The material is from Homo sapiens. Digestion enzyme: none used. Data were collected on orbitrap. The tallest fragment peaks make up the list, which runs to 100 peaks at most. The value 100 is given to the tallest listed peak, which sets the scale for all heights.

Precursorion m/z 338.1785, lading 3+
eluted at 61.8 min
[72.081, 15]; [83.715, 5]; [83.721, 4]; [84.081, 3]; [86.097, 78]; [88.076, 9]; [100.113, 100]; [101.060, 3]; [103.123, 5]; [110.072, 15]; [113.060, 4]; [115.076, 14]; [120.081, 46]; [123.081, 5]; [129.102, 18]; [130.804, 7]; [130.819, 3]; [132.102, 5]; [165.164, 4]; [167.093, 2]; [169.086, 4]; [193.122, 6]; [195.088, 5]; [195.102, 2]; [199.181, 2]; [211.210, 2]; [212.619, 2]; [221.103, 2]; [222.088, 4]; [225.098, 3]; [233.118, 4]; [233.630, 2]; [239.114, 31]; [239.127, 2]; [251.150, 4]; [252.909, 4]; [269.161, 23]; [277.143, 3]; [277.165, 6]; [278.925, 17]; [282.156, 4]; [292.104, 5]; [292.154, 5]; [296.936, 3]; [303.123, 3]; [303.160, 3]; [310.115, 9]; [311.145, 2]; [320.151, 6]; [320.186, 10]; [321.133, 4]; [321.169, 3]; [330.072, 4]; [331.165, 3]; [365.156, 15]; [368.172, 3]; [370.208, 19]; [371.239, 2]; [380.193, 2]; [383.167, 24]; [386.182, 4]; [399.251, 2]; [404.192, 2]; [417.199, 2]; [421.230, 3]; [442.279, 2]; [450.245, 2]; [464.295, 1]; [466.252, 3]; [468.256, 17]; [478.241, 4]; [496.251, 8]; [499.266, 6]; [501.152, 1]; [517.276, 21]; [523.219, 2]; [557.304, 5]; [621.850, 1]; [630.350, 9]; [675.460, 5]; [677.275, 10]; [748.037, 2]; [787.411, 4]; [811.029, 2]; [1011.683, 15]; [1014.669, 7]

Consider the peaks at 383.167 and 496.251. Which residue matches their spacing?
The spacing of 113.084 matches leucine or isoleucine (L/I), whose residue mass is 113.084.

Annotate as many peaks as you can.
86.097 -> imm(L/I) | 120.081 -> imm(F) | 239.114 -> b2 | 383.167 -> b4 | 269.161 -> y2 | 517.276 -> y4 | 370.208 -> y3 | 468.256 -> a5 | 365.156 -> b4-18 | 110.072 -> imm(H) | 496.251 -> b5 | 499.266 -> y4-18 | 132.102 -> y1 | 251.150 -> y2-18 | 386.182 -> internal FTH | 478.241 -> b5-18 | 225.098 -> internal HS | 368.172 -> internal FTH-18 | 221.103 -> b2-18

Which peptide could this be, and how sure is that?
THSGLFTHL 99%

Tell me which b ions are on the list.
b2, b4 and b5.

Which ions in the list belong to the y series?
y1, y2, y3 and y4.